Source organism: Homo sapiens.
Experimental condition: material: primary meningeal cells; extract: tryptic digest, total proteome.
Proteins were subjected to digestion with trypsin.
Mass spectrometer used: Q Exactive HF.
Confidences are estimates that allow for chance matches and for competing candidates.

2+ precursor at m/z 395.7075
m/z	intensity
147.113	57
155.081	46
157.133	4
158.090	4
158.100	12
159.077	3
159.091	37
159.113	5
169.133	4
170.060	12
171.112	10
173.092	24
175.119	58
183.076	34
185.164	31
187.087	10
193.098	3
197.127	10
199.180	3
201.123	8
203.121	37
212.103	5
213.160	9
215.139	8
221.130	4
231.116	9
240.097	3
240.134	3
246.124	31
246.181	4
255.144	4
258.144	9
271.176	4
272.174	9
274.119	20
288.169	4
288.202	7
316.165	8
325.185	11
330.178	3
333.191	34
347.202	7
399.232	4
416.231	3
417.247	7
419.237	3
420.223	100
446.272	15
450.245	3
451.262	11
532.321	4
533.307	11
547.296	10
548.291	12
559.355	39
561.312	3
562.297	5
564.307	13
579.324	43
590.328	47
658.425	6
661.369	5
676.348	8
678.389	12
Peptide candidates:
  EAGLSWK | 99%
Chemical formula: C36H55N9O11
Calculated mass: 789.4021 Da
Precursor mass error: -2.1 ppm
Share of listed intensity explained: 38%
Peaks accounted for: 147.11 is y1 | 333.19 is y2 | 420.22 is y3 | 533.31 is y4 | 590.33 is y5 | 661.37 is y6 | 316.17 is y2-NH3 | 183.08 is b2-H2O | 240.10 is b3-H2O | 173.09 is a2 | 240.13 is int. GLS-H2O | 258.14 is int. GLS | 159.09 is imm(W)